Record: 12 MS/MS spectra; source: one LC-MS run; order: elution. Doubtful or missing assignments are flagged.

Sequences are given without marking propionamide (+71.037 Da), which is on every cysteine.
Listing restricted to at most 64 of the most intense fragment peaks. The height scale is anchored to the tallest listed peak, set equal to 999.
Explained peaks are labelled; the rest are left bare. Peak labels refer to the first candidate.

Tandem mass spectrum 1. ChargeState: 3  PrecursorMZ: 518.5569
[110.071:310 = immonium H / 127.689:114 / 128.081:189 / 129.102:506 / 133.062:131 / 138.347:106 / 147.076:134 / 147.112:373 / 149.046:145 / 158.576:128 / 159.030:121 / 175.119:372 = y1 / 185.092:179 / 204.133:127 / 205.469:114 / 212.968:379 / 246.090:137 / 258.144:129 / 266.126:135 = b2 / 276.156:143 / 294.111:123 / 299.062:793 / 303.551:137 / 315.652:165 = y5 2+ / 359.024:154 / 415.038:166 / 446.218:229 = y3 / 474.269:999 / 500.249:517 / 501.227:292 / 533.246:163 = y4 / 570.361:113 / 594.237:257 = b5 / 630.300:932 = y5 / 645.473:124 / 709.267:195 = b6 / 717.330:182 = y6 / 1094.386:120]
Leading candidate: HQGPCDQSPSPCR
Assignment confidence: 99%
Next best: n/a
Chemical formula: C61H96N22O22S2
Precursor error: -1.4 ppm
Explained intensity: 31%

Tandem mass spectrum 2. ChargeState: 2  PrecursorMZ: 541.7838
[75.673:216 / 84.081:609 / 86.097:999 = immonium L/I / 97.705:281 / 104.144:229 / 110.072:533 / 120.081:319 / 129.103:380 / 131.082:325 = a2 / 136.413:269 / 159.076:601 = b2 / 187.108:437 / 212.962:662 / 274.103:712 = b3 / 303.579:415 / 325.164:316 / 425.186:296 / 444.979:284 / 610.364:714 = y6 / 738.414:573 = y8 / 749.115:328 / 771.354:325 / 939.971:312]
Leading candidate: SADAGAGAPLPR
Assignment confidence: 90%
Next best: n/a
Chemical formula: C45H75N15O16
Precursor error: +1.3 ppm
Explained intensity: 39%

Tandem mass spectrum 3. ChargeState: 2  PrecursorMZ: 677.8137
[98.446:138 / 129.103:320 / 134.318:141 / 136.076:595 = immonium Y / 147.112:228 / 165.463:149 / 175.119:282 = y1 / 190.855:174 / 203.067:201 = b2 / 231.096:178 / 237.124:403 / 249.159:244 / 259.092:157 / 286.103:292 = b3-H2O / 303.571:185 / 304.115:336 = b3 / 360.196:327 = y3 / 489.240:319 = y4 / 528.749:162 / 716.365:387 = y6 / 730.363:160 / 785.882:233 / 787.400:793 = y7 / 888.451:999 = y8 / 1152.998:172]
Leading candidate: SDTYTANIEANR
Assignment confidence: 99%
Next best: n/a
Chemical formula: C55H87N17O23
Precursor error: -2.4 ppm
Explained intensity: 60%

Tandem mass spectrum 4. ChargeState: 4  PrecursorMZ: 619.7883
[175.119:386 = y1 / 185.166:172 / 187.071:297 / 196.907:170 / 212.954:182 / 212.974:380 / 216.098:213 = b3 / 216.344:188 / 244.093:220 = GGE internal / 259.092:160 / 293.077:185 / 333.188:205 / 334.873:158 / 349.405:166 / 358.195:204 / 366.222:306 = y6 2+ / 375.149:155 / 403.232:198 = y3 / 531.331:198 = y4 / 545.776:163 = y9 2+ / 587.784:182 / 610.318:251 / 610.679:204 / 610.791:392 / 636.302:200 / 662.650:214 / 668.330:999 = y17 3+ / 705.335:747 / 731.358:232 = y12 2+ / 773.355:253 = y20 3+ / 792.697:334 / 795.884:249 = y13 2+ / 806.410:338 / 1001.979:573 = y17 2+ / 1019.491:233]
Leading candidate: TGGEEPSEVEKNEDEDSLKVER
Assignment confidence: 90%
Next best: n/a
Chemical formula: C100H162N28O45
Precursor error: -0.3 ppm
Explained intensity: 41%

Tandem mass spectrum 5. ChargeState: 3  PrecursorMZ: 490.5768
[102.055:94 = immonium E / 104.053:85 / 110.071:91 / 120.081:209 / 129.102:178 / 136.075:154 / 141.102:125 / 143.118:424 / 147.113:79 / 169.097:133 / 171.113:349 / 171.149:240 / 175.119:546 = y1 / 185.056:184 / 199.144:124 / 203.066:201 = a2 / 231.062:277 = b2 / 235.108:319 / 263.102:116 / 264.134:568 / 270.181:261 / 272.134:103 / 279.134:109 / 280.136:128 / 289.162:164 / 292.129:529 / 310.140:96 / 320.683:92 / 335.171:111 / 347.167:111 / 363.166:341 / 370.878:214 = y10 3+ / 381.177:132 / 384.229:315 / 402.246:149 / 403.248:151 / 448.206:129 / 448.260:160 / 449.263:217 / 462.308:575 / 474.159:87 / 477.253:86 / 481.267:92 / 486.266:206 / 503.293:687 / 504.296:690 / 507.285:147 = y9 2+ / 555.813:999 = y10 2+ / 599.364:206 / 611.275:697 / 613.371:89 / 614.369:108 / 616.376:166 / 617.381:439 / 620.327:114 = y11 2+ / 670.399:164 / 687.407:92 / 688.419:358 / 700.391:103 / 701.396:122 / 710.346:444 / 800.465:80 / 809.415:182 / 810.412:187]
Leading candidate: DDEPACGRPLGIR
Assignment confidence: 90%
Next best: n/a
Chemical formula: C60H100N20O21S
Precursor error: -0.5 ppm
Explained intensity: 17%

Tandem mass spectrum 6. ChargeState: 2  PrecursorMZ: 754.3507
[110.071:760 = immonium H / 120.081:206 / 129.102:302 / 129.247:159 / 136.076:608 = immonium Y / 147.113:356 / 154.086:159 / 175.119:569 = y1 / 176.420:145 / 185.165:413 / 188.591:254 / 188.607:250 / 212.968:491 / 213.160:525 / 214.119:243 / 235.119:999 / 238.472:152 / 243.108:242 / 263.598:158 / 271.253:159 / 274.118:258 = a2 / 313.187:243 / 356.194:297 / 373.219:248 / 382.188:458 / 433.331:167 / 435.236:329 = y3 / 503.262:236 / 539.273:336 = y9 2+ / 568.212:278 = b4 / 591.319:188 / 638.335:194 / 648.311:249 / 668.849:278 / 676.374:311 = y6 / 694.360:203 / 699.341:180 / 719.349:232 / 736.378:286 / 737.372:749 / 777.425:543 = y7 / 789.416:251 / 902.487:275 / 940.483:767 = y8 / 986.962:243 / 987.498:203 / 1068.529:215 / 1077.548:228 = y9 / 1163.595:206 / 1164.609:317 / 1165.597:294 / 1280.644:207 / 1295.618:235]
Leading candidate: DWEHYTAAVPYR
Assignment confidence: 99%
Next best: n/a
Chemical formula: C70H94N18O20
Precursor error: -1.5 ppm
Explained intensity: 30%

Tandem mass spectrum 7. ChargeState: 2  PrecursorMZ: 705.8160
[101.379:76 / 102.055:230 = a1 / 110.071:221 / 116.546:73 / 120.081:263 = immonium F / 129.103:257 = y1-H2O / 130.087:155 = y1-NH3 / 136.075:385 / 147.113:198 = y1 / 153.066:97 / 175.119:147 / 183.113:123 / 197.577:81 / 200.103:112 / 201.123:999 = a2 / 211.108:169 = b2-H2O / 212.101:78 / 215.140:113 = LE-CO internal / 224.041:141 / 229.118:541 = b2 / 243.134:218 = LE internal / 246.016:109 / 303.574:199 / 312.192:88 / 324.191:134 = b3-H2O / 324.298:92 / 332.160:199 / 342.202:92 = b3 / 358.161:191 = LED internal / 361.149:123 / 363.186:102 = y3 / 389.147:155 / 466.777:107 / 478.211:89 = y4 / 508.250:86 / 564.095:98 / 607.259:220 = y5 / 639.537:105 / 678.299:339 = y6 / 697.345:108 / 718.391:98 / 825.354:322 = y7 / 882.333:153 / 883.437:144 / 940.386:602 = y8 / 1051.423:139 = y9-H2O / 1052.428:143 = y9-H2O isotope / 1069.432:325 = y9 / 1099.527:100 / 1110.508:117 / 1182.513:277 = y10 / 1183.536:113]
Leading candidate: EVLEDFAEDSEK
Assignment confidence: 99%
Next best: n/a
Chemical formula: C60H91N13O26
Precursor error: -1.7 ppm
Explained intensity: 62%

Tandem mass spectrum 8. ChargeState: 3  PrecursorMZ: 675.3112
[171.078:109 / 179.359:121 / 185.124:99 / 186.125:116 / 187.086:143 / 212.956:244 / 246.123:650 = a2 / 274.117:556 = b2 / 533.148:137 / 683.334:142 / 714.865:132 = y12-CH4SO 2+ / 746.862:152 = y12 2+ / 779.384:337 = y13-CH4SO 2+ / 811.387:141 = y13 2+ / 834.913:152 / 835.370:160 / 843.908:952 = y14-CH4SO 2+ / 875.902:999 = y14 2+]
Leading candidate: SWEEQM[Oxidation]MEVGREDLIR
Assignment confidence: 30%
Next best: SWEEQMM[Oxidation]EVGREDLIR, 30%; anything else, 40%

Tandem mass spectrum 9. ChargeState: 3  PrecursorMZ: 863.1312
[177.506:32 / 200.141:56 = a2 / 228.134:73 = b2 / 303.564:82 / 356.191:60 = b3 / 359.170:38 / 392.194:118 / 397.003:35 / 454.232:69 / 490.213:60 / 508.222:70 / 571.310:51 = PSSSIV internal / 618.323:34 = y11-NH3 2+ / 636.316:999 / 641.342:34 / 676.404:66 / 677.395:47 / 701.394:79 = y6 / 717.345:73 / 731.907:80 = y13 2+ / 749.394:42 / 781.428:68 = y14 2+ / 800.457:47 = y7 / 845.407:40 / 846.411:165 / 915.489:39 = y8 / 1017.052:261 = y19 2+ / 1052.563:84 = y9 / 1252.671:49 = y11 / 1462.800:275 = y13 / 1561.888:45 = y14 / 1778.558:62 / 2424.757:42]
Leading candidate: NLQQAPSSSIVPISLHDVPSQITR
Assignment confidence: 90%
Next best: n/a
Chemical formula: C112H187N33O37
Precursor error: -1.9 ppm
Explained intensity: 39%

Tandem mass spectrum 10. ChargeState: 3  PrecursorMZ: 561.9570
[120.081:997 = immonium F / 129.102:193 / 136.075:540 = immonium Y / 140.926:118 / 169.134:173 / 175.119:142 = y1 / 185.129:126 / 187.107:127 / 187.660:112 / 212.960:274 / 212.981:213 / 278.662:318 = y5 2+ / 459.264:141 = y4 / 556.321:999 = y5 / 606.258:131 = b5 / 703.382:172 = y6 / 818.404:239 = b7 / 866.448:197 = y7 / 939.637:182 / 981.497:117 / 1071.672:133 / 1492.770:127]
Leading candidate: M[Oxidation]PPYTIVYFPVQGR
Assignment confidence: 90%
Next best: n/a
Chemical formula: C80H118N18O20S
Precursor error: +0.1 ppm
Explained intensity: 67%

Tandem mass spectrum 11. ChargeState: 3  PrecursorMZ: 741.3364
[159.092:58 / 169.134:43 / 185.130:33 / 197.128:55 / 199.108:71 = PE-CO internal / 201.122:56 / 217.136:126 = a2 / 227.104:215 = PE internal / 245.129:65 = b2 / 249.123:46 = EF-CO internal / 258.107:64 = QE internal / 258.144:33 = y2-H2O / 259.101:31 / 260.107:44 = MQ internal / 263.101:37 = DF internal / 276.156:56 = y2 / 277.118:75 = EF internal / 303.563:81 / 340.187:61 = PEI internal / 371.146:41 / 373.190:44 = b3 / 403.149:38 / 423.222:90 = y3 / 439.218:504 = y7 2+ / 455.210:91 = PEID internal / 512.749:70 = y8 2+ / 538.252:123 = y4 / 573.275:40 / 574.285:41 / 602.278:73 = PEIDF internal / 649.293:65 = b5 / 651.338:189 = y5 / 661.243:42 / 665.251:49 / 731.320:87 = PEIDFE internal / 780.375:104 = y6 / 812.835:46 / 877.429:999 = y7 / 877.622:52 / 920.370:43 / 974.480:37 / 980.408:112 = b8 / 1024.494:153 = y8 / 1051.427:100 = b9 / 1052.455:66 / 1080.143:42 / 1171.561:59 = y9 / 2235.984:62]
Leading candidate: IMQEFESDAFFPEIDFEK
Assignment confidence: 99%
Next best: n/a
Chemical formula: C103H144N20O33S
Precursor error: -2.3 ppm
Explained intensity: 80%

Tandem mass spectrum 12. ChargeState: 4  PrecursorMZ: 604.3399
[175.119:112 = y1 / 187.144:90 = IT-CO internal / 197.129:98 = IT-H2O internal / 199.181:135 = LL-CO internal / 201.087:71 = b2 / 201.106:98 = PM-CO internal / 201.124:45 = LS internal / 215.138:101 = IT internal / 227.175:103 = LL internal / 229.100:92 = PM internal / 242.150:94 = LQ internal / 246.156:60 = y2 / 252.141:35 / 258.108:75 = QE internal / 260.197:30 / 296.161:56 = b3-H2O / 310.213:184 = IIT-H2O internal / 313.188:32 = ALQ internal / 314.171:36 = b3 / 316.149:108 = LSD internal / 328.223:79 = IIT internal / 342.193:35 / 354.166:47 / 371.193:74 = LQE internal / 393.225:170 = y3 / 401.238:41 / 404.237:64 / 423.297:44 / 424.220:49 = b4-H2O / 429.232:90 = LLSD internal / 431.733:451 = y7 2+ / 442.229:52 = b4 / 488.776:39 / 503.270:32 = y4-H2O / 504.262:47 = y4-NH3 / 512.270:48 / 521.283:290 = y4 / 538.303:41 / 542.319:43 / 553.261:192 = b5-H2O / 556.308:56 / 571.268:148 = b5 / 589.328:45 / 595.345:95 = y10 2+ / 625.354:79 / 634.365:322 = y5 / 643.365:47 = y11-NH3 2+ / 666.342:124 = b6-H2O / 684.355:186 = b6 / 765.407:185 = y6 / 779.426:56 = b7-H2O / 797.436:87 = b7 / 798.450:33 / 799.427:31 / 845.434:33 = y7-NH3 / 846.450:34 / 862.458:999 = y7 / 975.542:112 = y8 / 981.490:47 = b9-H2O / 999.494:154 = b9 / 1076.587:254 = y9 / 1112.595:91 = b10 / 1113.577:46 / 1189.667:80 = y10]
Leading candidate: EALQELLSDIIITLPMLQFAR
Assignment confidence: 99%
Next best: n/a
Chemical formula: C110H184N26O32S
Precursor error: +0.6 ppm
Explained intensity: 89%

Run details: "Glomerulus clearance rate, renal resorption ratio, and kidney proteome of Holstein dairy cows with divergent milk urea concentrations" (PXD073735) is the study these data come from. The biological material was derived from Bos taurus. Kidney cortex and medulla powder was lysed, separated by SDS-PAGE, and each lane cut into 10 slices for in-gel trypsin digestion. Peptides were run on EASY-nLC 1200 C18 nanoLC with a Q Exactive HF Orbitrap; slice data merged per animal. Recorded for this sample: strain: German Holstein; material: kidney cortex and medulla; medium: total mixed ration, 15% crude protein. Enzymatic digestion was performed using trypsin. MS instrument: Q Exactive HF.